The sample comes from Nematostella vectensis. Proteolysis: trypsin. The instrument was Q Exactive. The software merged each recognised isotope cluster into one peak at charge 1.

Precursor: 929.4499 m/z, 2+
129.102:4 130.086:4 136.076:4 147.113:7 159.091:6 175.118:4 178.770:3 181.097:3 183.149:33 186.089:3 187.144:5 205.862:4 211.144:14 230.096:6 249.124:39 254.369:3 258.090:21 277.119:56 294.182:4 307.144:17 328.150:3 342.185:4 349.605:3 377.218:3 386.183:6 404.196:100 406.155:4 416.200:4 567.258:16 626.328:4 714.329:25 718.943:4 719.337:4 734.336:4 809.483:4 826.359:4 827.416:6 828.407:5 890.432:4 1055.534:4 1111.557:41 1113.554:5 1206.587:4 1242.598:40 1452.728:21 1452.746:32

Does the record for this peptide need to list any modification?
Yes, as follows: carbamidomethylation on C14.

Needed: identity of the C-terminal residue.
Lysine, written K.

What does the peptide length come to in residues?
Peptide length = 15 residues.

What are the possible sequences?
{"FEEPIMGNLIFYPC(+57.02)K": 0.99}

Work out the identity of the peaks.
147.11 y1; 307.14 y2; 404.20 y3; 567.26 y4; 714.33 y5; 827.42 y6; 1111.56 y9; 1242.60 y10; 1452.75 y12; 277.12 b2; 406.16 b3; 129.10 y1-H2O; 130.09 y1-NH3; 386.18 y3-H2O; 249.12 a2; 183.15 PI-CO internal; 211.14 PI internal; 230.10 PC(+57.02)-CO internal; 258.09 PC(+57.02) internal; 342.19 PIM internal; 136.08 Imm-Y

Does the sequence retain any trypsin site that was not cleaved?
Missed sites: 0.

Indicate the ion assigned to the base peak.
The peak at m/z 404.196 comes from y3, that is, the last 3 residues (PCK), charge 1+.

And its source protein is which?
HTH OST-type domain-containing protein (NEMVEDRAFT_v1g175950, A7T0C0), residues 264 to 278.